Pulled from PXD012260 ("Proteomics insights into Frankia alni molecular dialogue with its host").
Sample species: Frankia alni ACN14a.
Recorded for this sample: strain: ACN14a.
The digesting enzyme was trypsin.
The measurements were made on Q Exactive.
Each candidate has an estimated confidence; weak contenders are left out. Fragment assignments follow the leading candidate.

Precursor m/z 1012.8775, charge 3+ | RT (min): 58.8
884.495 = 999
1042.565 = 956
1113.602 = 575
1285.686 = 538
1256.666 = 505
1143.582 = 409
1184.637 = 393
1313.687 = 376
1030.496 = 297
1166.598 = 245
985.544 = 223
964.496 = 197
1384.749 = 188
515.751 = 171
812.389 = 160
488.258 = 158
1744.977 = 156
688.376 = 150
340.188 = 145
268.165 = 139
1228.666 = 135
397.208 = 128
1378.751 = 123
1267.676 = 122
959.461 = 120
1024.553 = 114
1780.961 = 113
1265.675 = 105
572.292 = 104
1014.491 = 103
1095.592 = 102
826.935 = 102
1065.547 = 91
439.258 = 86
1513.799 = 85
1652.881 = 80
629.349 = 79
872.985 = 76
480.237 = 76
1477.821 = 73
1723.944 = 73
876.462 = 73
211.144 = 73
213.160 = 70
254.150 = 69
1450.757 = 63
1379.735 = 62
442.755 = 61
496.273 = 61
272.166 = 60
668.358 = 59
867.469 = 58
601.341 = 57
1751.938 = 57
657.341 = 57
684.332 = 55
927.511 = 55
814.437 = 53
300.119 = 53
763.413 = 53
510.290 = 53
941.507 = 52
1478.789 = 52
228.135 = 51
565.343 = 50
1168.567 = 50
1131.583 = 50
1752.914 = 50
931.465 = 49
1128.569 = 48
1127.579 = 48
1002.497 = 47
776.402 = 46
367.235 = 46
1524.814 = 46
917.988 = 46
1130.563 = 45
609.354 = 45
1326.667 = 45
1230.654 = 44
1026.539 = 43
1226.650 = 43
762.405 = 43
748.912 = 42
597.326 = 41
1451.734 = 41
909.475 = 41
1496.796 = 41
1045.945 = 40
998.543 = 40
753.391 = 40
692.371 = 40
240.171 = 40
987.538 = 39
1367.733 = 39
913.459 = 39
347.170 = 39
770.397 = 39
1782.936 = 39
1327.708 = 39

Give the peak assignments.
488.26 → y5
601.34 → y6
688.38 → y7
884.50 → y9
442.76 → y9²⁺
985.54 → y10
1042.57 → y11
1113.60 → y12
1184.64 → y13
1285.69 → y14
1384.75 → y15
1513.80 → y16
1723.94 → y18
1780.96 → y19
684.33 → b6
812.39 → b7
959.46 → b8
480.24 → b8²⁺
1030.50 → b9
515.75 → b9²⁺
1143.58 → b10
572.29 → b10²⁺
1256.67 → b11
1313.69 → b12
657.34 → b12²⁺
762.41 → b14²⁺
1652.88 → b15
826.94 → b15²⁺
1751.94 → b16
876.46 → b16²⁺
1026.54 → b20²⁺
1367.73 → b28²⁺
867.47 → y9-NH3
1024.55 → y11-H2O
1095.59 → y12-H2O
1267.68 → y14-H2O
917.99 → b17-H2O²⁺
1166.60 → b23-NH3²⁺
931.47 → a8
1002.50 → a9
1228.67 → a11
211.14 → internal PL
228.14 → internal LGG
268.17 → internal LGP
340.19 → internal PLE
347.17 → internal QFA
397.21 → internal GPLE
439.26 → internal PLEV

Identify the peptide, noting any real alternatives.
PDRDSLQFAILGPLEVTAAGTPVSLGGAQR
Probability correct: 0.99
Apparently also in the isolation window: LSALEATVFGYAAPGLVLVTTPNVEHNVR/3 at m/z 1013.55, with y8 964.50, y9 1065.55, y12 1378.75, y13 1477.82, y16 1744.98